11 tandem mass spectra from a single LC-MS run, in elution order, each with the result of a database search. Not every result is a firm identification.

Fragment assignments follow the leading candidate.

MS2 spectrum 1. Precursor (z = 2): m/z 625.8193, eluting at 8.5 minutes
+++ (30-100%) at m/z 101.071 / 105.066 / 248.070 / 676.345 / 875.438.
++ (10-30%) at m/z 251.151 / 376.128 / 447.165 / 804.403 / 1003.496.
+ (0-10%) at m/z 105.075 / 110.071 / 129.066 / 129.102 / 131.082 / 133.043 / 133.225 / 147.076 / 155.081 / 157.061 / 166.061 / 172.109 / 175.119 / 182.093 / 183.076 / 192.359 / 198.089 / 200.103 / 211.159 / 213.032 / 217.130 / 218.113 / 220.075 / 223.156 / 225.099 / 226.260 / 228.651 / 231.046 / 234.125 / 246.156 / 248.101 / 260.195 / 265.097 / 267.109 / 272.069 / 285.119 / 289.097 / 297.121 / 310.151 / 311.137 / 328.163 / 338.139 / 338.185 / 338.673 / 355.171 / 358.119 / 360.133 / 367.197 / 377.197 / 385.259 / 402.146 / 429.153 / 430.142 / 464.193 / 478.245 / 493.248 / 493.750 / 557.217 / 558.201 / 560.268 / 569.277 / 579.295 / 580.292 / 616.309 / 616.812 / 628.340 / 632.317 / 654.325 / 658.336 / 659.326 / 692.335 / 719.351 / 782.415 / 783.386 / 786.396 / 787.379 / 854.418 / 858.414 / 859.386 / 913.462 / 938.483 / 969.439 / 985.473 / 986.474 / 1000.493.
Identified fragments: 147.08 -> y1 +Q, 218.11 -> y2 +A, 355.17 -> y3 +H, 654.33 -> y6 +EGI, 782.42 -> y7 +K, 913.46 -> y8 +M, 1000.49 -> y9 +S, 569.28 -> y10 2+ +H, 251.15 -> b2 +LH, 338.19 -> b3 +S, 783.39 -> b7, 129.07 -> y1-H2O, 200.10 -> y2-H2O, 560.27 -> y10-H2O 2+, 580.29 -> b5-NH3, 223.16 -> a2, 616.81 -> parent-H2O 2+, 101.07 -> imm Q, 110.07 -> imm H
Candidate sequences: {"LHSMKEGIHAQ": "90%"}
Backbone bonds with an ion: 9 of 10
Termini: one end was not made by the enzyme

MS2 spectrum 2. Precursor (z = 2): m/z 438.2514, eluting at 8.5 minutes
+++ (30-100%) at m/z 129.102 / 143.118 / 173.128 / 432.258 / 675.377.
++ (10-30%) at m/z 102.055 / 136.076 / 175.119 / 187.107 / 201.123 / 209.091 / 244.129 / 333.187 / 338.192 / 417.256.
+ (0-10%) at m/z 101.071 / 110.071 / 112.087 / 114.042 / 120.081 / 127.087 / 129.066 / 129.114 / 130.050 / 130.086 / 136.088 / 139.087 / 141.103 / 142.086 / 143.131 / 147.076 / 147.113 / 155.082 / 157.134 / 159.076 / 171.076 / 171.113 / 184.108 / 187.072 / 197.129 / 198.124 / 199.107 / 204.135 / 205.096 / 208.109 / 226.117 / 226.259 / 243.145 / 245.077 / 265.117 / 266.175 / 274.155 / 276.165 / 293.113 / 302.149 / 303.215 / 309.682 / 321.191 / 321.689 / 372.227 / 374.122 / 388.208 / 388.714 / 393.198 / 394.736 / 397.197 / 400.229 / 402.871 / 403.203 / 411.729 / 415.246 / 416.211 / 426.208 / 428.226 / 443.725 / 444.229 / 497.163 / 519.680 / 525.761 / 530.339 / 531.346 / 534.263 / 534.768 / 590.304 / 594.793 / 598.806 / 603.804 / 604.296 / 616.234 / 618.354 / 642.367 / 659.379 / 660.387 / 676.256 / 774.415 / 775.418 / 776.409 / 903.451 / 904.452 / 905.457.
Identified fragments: 175.12 -> y1 +R, 276.17 -> y2 +T, 333.19 -> y3 +G, 432.26 -> y4 +V, 618.35 -> y5 +K[Carboxymethyl], 309.68 -> y5 2+, 675.38 -> y6 +G, 338.19 -> y6 2+, 394.74 -> y7 2+ +L, 201.12 -> b2 +SL, 173.13 -> a2, 143.12 -> internal LG-CO, 159.08 -> internal GT, 171.11 -> internal LG, 244.13 -> internal GK[Carboxymethyl], 112.09 -> imm R-NH3, 129.11 -> imm R
Candidate sequences: {"SLGK[Carboxymethyl]VGTR": "75%"}

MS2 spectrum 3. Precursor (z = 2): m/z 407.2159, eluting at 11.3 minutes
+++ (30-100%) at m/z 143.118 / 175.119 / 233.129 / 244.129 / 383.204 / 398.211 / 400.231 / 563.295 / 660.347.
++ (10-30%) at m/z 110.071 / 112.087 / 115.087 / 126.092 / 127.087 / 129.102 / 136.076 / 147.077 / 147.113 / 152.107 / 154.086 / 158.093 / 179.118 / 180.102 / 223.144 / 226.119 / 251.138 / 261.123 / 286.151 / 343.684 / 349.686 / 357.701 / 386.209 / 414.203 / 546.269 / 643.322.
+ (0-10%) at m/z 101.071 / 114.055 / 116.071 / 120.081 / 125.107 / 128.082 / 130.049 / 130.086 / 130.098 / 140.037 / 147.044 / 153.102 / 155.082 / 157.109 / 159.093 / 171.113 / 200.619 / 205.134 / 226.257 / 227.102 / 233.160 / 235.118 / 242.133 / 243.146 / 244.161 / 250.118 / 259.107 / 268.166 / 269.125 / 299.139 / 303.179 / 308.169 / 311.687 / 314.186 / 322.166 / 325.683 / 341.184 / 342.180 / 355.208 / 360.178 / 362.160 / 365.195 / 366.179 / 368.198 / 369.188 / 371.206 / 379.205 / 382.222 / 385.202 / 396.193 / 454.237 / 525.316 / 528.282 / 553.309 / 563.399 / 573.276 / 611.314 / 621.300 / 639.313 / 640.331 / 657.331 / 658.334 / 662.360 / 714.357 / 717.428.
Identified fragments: no assignments
Candidate sequences: no confident match

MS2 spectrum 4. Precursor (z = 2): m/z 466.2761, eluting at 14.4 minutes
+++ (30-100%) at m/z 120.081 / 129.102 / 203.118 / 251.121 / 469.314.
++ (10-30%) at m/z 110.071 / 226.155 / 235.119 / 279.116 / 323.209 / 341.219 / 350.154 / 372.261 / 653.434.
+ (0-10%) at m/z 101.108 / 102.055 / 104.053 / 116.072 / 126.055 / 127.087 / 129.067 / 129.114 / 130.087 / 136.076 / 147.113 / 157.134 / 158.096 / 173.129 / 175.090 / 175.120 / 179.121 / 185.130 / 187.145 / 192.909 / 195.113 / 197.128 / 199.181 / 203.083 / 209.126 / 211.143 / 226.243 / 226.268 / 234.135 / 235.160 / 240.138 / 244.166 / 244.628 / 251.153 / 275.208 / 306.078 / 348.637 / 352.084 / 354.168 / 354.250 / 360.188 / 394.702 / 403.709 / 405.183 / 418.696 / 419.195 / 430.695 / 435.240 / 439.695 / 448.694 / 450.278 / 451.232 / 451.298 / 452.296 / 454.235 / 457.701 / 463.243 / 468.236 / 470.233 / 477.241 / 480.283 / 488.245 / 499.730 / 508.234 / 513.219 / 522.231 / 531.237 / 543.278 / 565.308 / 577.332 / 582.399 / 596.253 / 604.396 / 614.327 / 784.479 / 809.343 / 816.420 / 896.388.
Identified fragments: 147.11 -> y1 +K, 275.21 -> y2 +K, 372.26 -> y3 +P, 469.31 -> y4 +P, 235.16 -> y4 2+, 582.40 -> y5 +I, 653.43 -> y6 +A, 784.48 -> y7 +M, 279.12 -> b2 +FM, 350.15 -> b3 +A, 129.10 -> y1-H2O, 130.09 -> y1-NH3, 354.25 -> y3-H2O, 251.12 -> a2, 157.13 -> internal AI-CO, 175.09 -> internal MA-CO, 185.13 -> internal AI, 195.11 -> internal PP, 203.08 -> internal MA, 211.14 -> internal IP, 226.16 -> internal PK, 323.21 -> internal PPK, 101.11 -> imm K, 104.05 -> imm M, 120.08 -> imm F
Candidate sequences: {"FMAIPPKK": "99%"}
Backbone bonds with an ion: 7 of 7
Termini: one end was not made by the enzyme

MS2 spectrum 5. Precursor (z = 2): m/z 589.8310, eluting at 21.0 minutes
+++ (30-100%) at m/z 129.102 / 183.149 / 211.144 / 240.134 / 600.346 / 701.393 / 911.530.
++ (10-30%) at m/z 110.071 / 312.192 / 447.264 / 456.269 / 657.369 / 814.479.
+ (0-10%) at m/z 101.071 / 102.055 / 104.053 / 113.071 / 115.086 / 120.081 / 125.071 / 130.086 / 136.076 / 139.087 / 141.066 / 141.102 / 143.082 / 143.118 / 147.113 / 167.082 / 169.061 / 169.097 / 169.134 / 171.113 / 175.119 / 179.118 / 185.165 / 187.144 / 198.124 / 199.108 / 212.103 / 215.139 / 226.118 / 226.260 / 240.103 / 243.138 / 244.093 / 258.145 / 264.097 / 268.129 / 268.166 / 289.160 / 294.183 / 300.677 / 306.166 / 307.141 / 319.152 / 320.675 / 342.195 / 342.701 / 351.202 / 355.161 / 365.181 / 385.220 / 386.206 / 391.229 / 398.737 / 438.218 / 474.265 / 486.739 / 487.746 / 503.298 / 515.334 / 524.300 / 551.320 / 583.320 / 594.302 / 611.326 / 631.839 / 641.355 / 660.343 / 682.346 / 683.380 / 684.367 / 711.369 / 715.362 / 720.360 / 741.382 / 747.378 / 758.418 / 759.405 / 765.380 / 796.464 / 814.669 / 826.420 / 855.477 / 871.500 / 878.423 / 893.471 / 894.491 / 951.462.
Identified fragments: 175.12 -> y1 +R, 289.16 -> y2 +N, 503.30 -> y4 +TL, 600.35 -> y5 +P, 300.68 -> y5 2+, 701.39 -> y6 +T, 351.20 -> y6 2+, 814.48 -> y7 +I, 911.53 -> y8 +P, 456.27 -> y8 2+, 169.06 -> b2 +N[Ammonia-loss]A, 268.13 -> b3 +V, 365.18 -> b4 +P, 385.22 -> y3-NH3, 583.32 -> y5-NH3, 683.38 -> y6-H2O, 684.37 -> y6-NH3, 342.20 -> y6-H2O 2+, 796.46 -> y7-H2O, 398.74 -> y7-H2O 2+, 447.26 -> y8-H2O 2+, 759.41 -> b8-H2O, 141.07 -> a2, 240.13 -> a3, 143.12 -> internal AV-CO, 171.11 -> internal AV, 183.15 -> internal PI-CO, 187.14 -> internal IT-CO, 199.11 -> internal TP, 211.14 -> internal PI, 215.14 -> internal IT, 268.17 -> internal AVP, 294.18 -> internal PIT-H2O, 312.19 -> internal PIT
Candidate sequences: {"N[Ammonia-loss]AVPITPTLNR": "70%"}

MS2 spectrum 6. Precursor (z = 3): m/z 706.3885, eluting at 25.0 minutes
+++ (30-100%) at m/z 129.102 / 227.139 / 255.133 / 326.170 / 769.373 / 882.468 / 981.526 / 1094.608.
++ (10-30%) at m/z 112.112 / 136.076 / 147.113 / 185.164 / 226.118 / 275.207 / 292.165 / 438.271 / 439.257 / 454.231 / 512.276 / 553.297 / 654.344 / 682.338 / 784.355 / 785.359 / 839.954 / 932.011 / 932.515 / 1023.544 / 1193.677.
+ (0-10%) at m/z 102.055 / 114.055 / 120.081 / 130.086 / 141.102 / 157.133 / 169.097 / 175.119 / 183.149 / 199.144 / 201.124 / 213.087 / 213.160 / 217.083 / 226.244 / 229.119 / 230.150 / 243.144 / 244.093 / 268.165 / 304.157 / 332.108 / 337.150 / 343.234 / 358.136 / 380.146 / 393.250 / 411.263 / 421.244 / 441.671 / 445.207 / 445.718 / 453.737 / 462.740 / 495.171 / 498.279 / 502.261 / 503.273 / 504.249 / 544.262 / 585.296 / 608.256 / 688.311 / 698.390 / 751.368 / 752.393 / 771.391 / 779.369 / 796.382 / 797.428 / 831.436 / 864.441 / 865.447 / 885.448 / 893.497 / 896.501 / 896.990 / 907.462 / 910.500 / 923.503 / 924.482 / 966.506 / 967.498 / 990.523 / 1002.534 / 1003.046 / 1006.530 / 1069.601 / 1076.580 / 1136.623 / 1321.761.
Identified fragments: 147.11 -> y1 +K, 275.21 -> y2 +K, 438.27 -> y3 +Y, 654.34 -> y5 +TD, 769.37 -> y6 +D, 981.53 -> y8 +VL, 1094.61 -> y9 +L, 1193.68 -> y10 +V, 1321.76 -> y11 +K, 839.95 -> y14 2+ +NEN, 896.50 -> y15 2+ +L, 932.01 -> y16 2+ +A, 255.13 -> b2 +[Delta:H(2)C(2)]-ID, 326.17 -> b3 +A, 439.26 -> b4 +L, 553.30 -> b5 +N, 682.34 -> b6 +E, 796.38 -> b7 +N, 924.48 -> b8 +K, 462.74 -> b8 2+, 1023.54 -> b9 +V, 512.28 -> b9 2+, 1136.62 -> b10 +L, 129.10 -> y1-H2O, 130.09 -> y1-NH3, 751.37 -> y6-H2O, 864.44 -> y7-H2O, 923.50 -> y16-NH3 2+, 421.24 -> b4-H2O, 453.74 -> b8-H2O 2+, 454.23 -> b8-NH3 2+, 1006.53 -> b9-NH3, 503.27 -> b9-H2O 2+, 831.44 -> b15-H2O 2+, 112.11 -> a1, 227.14 -> a2, 411.26 -> a4, 185.16 -> internal VL-CO, 201.12 -> internal LD-CO, 213.16 -> internal VL, 217.08 -> internal DT, 229.12 -> internal LD, 243.14 -> internal NK, 244.09 -> internal NE, 292.17 -> internal YK, 332.11 -> internal DTD, 358.14 -> internal NEN, 380.15 -> internal TDY, 495.17 -> internal DTDY, 102.06 -> imm E, 136.08 -> imm Y, 865.45 -> y7-H2O isotope, 932.52 -> y16 2+ isotope
Candidate sequences: {"[Delta:H(2)C(2)]-IDALNENKVLVLDTDYKK": "80%"}

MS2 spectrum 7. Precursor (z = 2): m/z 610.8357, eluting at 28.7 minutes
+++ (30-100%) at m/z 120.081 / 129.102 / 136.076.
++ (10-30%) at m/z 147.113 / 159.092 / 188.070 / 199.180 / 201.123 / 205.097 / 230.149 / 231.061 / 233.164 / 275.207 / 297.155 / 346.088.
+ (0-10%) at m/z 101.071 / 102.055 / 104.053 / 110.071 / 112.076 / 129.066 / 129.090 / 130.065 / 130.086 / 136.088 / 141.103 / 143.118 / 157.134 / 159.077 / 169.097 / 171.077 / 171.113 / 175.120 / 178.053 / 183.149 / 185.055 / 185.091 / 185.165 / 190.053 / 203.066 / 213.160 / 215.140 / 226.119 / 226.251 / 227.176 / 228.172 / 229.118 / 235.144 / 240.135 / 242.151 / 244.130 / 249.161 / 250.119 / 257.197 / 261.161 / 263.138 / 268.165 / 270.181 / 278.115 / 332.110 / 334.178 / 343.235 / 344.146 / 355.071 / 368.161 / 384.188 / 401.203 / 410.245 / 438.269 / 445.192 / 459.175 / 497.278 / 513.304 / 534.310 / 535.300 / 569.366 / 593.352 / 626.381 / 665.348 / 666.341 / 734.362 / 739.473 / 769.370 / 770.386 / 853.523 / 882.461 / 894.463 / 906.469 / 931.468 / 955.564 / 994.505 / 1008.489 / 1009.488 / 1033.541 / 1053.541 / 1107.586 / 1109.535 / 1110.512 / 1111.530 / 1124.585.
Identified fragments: 205.10 -> y1 +W, 368.16 -> y2 +Y, 994.51 -> y8, 1107.59 -> y9 +L, 227.18 -> b2 +IL, 569.37 -> b5 +DKV, 626.38 -> b6 +G, 739.47 -> b7 +I, 853.52 -> b8 +N, 734.36 -> y6-NH3, 199.18 -> a2, 136.08 -> imm Y, 159.09 -> imm W
Candidate sequences: {"ILDKVGINYW": "85%"}
Backbone bonds with an ion: 7 of 9
Termini: one end was not made by the enzyme

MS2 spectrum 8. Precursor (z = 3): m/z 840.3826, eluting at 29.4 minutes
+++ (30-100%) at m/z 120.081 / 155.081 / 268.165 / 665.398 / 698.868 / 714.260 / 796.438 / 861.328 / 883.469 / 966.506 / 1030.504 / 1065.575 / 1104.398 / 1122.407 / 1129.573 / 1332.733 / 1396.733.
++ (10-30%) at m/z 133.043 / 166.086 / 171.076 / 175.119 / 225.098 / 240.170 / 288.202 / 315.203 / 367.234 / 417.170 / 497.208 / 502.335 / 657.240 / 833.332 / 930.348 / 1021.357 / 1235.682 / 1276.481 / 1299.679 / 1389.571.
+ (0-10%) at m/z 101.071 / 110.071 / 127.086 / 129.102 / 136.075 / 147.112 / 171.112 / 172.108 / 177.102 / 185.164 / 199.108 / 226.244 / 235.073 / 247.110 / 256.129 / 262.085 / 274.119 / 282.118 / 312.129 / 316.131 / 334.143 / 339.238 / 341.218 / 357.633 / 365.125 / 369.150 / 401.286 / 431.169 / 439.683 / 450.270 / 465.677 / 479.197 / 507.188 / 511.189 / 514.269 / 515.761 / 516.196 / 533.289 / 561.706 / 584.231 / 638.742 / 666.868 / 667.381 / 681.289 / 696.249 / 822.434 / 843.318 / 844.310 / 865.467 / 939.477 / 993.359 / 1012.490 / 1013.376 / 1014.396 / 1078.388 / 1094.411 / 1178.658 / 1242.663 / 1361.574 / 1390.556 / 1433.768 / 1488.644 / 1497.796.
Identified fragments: 175.12 -> y1 +R, 288.20 -> y2 +L, 401.29 -> y3 +L, 502.34 -> y4 +T, 665.40 -> y5 +Y, 796.44 -> y6 +M, 883.47 -> y7 +S, 1030.50 -> y8 +M[Oxidation], 515.76 -> y8 2+, 1129.57 -> y9 +V, 1242.66 -> y10 +I, 1299.68 -> y11 +G, 1396.73 -> y12 +P, 698.87 -> y12 2+, 225.10 -> b2 +SH, 282.12 -> b3 +G, 369.15 -> b4 +S, 497.21 -> b5 +Q, 657.24 -> b6 +C[Carbamidomethyl], 714.26 -> b7 +G, 357.63 -> b7 2+, 861.33 -> b8 +F, 431.17 -> b8 2+, 1021.36 -> b9 +C[Carbamidomethyl], 511.19 -> b9 2+, 1122.41 -> b10 +T, 561.71 -> b10 2+, 1276.48 -> b12 +PG, 638.74 -> b12 2+, 1389.57 -> b13 +I, 1488.64 -> b14 +V, 865.47 -> y7-H2O, 966.51 -> y8-CH4SO, 1012.49 -> y8-H2O, 1065.58 -> y9-CH4SO, 1178.66 -> y10-CH4SO, 1235.68 -> y11-CH4SO, 1332.73 -> y12-CH4SO, 666.87 -> y12-CH4SO 2+, 479.20 -> b5-H2O, 696.25 -> b7-H2O, 843.32 -> b8-H2O, 844.31 -> b8-NH3, 1104.40 -> b10-H2O, 833.33 -> a8, 993.36 -> a9, 1094.41 -> a10, 1361.57 -> a13, 127.09 -> internal PG-CO, 155.08 -> internal PG, 171.11 -> internal GI, 199.11 -> internal TP, 235.07 -> internal M[Oxidation]S, 247.11 -> internal VM[Oxidation], 256.13 -> internal TPG, 262.09 -> internal C[Carbamidomethyl]T, 268.17 -> internal PGI, 316.13 -> internal VM[Oxidation]S-H2O, 334.14 -> internal VM[Oxidation]S, 365.13 -> internal C[Carbamidomethyl]GF, 367.23 -> internal PGIV, 514.27 -> internal PGIVM[Oxidation], 101.07 -> imm Q, 110.07 -> imm H, 120.08 -> imm F, 133.04 -> imm C(cam), 136.08 -> imm Y
Candidate sequences: {"SHGSQC[Carbamidomethyl]GFC[Carbamidomethyl]TPGIVM[Oxidation]SMYTLLR with an M+1 precursor": "99%"}
Backbone bonds with an ion: 20 of 21

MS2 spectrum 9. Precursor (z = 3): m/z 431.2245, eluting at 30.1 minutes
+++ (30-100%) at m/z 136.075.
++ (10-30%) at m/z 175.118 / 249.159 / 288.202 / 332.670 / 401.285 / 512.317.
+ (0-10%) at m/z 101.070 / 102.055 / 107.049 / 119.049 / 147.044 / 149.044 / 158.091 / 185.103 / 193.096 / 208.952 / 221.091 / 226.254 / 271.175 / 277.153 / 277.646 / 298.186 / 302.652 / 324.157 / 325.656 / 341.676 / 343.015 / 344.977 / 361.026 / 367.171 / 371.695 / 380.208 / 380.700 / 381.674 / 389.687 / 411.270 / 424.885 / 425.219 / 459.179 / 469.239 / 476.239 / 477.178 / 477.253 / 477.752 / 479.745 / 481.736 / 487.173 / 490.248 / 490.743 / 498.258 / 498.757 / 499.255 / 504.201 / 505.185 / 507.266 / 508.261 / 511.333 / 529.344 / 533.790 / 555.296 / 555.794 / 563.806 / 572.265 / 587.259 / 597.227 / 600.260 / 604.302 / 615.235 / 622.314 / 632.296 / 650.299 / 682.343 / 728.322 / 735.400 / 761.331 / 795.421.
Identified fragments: 175.12 -> y1 +R, 288.20 -> y2 +L, 401.29 -> y3 +L, 529.34 -> y4 +Q, 682.34 -> y5 +E[Cation:Al], 341.68 -> y5 2+, 795.42 -> y6 +L, 479.75 -> y7 2+ +Y, 508.26 -> y8 2+ +G, 277.15 -> b2 +YL, 158.09 -> y1-NH3, 271.18 -> y2-NH3, 511.33 -> y4-H2O, 512.32 -> y4-NH3, 332.67 -> y5-H2O 2+, 499.26 -> y8-H2O 2+, 555.79 -> y9-H2O 2+, 249.16 -> a2, 425.22 -> parent-H2O 3+, 193.10 -> internal GY-CO, 221.09 -> internal GY, 487.17 -> internal GYLE[Cation:Al], 101.07 -> imm Q, 136.08 -> imm Y
Candidate sequences: {"YLGYLEQLLR + an aluminium ion in place of three protons (+23.958 Da) (site open)": "90%"}

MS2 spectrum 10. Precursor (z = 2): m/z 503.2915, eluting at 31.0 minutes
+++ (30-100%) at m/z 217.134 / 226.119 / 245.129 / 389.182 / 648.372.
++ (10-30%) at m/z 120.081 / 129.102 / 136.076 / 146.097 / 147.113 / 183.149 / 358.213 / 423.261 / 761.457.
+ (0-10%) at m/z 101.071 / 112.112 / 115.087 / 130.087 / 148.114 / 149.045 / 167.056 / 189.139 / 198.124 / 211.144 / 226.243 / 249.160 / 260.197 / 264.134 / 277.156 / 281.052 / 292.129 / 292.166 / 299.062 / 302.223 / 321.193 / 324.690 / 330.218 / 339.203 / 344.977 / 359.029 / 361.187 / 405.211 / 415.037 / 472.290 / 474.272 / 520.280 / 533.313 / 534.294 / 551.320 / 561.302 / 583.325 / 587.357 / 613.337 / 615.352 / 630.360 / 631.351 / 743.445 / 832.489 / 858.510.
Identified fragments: 147.11 -> y1 +K, 260.20 -> y2 +L, 423.26 -> y3 +Y, 551.32 -> y4 +Q, 648.37 -> y5 +P, 324.69 -> y5 2+, 761.46 -> y6 +L, 832.49 -> y7 +A, 245.13 -> b2 +[Delta:H(2)C(2)]-FA, 358.21 -> b3 +L, 583.33 -> b5 +PQ, 129.10 -> y1-H2O, 130.09 -> y1-NH3, 533.31 -> y4-H2O, 534.29 -> y4-NH3, 631.35 -> y5-NH3, 146.10 -> a1, 217.13 -> a2, 330.22 -> a3, 183.15 -> internal LP-CO, 198.12 -> internal PQ-CO, 211.14 -> internal LP, 226.12 -> internal PQ, 249.16 -> internal YL-CO, 264.13 -> internal QY-CO, 277.16 -> internal YL, 292.13 -> internal QY, 339.20 -> internal LPQ, 389.18 -> internal PQY, 405.21 -> internal QYL, 101.07 -> imm Q, 120.08 -> imm F, 136.08 -> imm Y
Candidate sequences: {"[Delta:H(2)C(2)]-FALPQYLK": "80%"}

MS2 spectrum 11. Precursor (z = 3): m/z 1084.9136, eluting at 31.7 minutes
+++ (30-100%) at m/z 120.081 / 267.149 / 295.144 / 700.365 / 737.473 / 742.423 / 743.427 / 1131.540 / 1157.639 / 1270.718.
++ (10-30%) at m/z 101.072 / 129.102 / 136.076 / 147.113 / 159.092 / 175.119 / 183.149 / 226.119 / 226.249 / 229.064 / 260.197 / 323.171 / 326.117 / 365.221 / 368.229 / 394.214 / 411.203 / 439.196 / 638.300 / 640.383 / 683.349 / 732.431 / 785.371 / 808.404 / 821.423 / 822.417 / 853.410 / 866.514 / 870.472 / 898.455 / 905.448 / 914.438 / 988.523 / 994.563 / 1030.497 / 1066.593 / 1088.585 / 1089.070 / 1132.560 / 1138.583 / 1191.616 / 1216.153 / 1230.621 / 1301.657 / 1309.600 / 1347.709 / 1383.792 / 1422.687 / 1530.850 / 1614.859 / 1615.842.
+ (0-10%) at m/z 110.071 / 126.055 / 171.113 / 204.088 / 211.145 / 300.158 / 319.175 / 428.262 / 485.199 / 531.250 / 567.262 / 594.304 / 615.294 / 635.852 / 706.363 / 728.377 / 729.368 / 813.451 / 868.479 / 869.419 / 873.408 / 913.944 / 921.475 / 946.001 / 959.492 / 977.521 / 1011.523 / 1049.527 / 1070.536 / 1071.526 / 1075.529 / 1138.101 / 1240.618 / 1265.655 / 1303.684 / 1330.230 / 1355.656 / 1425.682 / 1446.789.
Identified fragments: 147.11 -> y1 +K, 260.20 -> y2 +L, 732.43 -> y6, 1614.86 -> y14, 946.00 -> y16 2+ +YL, 1088.59 -> y18 2+ +WV, 1138.10 -> y19 2+ +V, 1216.15 -> y21 2+ +GV, 295.14 -> b2 +FF, 394.21 -> b3 +V, 594.30 -> b5 +AE, 821.42 -> b7 +QV, 977.52 -> b9 +GV, 129.10 -> y1-H2O, 959.49 -> b9-H2O, 267.15 -> a2, 101.07 -> imm Q, 120.08 -> imm F, 136.08 -> imm Y, 159.09 -> imm W
Candidate sequences: {"FFVAEQVGVVWVYLPDGSRLEQPFLDLK with an M+1 precursor": "90%"}
Backbone bonds with an ion: 11 of 27

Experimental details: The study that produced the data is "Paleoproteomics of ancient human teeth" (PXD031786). Sample origin: Homo sapiens. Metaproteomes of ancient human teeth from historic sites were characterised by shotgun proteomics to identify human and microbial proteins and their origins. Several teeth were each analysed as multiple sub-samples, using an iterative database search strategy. Sample details: material: ancient tooth. Proteins were cut into peptides with trypsin. Analysis was carried out on Orbitrap Exploris 480.